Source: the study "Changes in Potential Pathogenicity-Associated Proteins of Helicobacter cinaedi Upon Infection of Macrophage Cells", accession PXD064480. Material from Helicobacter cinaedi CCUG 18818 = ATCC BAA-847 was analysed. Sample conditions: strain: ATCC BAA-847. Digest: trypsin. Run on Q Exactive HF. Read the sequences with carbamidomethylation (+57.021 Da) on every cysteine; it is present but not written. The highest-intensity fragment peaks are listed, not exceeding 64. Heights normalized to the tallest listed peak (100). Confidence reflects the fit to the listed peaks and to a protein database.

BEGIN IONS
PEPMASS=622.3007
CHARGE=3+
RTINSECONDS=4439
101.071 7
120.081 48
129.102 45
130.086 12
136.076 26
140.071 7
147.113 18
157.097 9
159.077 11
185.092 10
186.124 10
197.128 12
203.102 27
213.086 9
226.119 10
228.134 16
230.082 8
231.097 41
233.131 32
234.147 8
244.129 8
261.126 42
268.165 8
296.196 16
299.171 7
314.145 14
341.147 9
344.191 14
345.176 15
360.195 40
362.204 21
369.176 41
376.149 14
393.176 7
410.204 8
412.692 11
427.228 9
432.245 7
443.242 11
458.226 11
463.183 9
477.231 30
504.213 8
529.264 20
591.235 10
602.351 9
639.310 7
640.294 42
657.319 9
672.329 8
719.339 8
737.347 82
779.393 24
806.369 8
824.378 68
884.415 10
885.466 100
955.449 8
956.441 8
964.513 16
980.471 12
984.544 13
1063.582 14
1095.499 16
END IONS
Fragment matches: 147.113: y1 | 234.147: y2 | 362.204: y3 | 477.231: y4 | 640.294: y5 | 737.347: y6 | 369.176: y6^2+ | 824.378: y7 | 412.692: y7^2+ | 980.471: y9 | 1095.499: y10 | 231.097: b2 | 458.226: b4 | 529.264: b5 | 657.319: b6 | 129.102: y1-H2O | 130.086: y1-NH3 | 344.191: y3-H2O | 345.176: y3-NH3 | 719.339: y6-H2O | 806.369: y7-H2O | 213.086: b2-H2O | 639.310: b6-H2O | 203.102: a2 | 157.097: int. GV | 185.092: int. SP | 226.119: int. GVS-H2O | 228.134: int. IN | 244.129: int. GVS | 299.171: int. INA | 314.145: int. NAQ | 376.149: int. PYD | 427.228: int. INAQ | 463.183: int. SPYD | 504.213: int. PYDQ | 101.071: imm Q | 136.076: imm Y
Top hit: TEINAQLN[Deamidated]GVSPYDQSK [0.99]
PTMs: deamidation on N8; Chemical formula: C79H125N21O31; Calculated monoisotopic mass: 1863.8850 Da; Mass error: -2.6 ppm; Bond coverage: 13 of 16; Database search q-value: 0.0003; Neutral mass: 1863.880 Da